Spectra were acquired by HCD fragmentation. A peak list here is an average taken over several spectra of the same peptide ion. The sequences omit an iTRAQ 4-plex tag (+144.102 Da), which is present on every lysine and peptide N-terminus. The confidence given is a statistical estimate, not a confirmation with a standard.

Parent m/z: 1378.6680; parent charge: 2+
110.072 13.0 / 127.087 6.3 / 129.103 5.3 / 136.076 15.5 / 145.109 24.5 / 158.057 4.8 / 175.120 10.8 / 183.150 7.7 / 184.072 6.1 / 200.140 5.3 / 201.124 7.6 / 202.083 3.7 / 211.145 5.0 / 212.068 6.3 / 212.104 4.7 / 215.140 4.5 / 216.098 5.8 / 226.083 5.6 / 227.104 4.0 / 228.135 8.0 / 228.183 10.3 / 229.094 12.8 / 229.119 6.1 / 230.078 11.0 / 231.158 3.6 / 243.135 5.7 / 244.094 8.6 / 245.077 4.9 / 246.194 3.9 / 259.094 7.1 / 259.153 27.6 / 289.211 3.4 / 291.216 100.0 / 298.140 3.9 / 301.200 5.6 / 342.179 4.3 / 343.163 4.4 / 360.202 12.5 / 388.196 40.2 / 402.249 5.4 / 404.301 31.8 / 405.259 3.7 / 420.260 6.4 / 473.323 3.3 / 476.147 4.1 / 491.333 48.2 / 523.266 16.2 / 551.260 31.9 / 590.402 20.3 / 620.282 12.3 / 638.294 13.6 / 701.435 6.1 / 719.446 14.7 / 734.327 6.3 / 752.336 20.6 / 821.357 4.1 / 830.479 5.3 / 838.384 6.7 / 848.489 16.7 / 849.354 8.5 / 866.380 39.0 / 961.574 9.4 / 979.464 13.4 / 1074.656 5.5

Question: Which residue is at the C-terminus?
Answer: K, lysine.

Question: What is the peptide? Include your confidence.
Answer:
- NEYSNNINNNDMDIIEEVSLK | 99%

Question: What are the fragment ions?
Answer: 291.216 y1 +K, 404.301 y2 +L, 491.333 y3 +S, 590.402 y4 +V, 719.446 y5 +E, 848.489 y6 +E, 961.574 y7 +I, 1074.656 y8 +I, 259.153 b1 +N, 388.196 b2 +E, 551.260 b3 +Y, 638.294 b4 +S, 752.336 b5 +N, 866.380 b6 +N, 979.464 b7 +I, 473.323 y3-H2O, 701.435 y5-H2O, 830.479 y6-H2O, 620.282 b4-H2O, 734.327 b5-H2O, 849.354 b6-NH3, 231.158 a1, 360.202 a2, 523.266 a3, 838.384 a6, 184.072 int. SN-H2O, 200.140 int. NI-CO, 201.124 int. SL, 202.083 int. SN, 215.140 int. IE-CO, 228.135 int. NI, 229.094 int. NN, 229.119 int. DI, 230.078 int. ND, 243.135 int. IE, 259.094 int. EE, 342.179 int. NNI, 476.147 int. NDMD, 136.076 imm. Y, 145.109 tag ion

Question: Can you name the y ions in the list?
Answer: y1, y2, y3, y4, y5, y6, y7 and y8.

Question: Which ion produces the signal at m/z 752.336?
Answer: The peak at m/z 752.336 is assigned to b5, which represents the first 5 residues (NEYSN), charge 1+.

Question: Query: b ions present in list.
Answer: b1, b2, b3, b4, b5, b6 and b7.